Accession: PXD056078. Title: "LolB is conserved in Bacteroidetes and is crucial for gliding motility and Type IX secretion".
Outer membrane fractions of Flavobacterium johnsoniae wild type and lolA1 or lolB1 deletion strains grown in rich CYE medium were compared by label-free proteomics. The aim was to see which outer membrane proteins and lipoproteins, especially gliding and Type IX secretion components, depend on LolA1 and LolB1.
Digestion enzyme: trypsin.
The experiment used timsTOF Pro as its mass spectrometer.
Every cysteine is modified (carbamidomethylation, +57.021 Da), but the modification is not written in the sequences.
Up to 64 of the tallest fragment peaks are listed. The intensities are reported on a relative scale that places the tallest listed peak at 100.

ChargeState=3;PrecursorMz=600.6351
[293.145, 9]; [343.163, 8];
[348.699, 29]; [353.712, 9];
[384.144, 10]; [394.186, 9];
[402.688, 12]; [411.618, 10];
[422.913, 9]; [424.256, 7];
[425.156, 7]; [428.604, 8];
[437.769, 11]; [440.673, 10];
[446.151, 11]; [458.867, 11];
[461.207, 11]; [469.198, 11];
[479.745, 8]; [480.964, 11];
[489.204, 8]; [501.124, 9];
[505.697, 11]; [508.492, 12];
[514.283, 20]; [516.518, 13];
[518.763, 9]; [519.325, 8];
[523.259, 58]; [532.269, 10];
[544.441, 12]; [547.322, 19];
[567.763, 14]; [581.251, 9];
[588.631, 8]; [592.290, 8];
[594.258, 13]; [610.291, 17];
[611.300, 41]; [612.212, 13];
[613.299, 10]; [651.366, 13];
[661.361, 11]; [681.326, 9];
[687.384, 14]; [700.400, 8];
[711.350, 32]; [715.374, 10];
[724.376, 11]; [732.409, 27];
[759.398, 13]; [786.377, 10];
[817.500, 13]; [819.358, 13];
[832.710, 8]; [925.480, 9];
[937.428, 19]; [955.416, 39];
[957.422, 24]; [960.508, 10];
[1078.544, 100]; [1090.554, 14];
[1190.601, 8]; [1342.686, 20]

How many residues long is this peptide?
Length: 16 residues.

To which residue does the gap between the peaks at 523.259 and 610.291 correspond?
The separation is 87.032, consistent with serine (S) at residue mass 87.032.

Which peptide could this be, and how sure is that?
* KTFGINALDETSGYQR	0.99

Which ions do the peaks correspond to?
m/z 523.259: y4
m/z 610.291: y5
m/z 711.350: y6
m/z 955.416: y8
m/z 547.322: b5
m/z 661.361: b6
m/z 732.409: b7
m/z 960.508: b9
m/z 1190.601: b11
m/z 592.290: y5-H2O
m/z 469.198: y8-H2O^2
m/z 715.374: b7-NH3
m/z 519.325: a5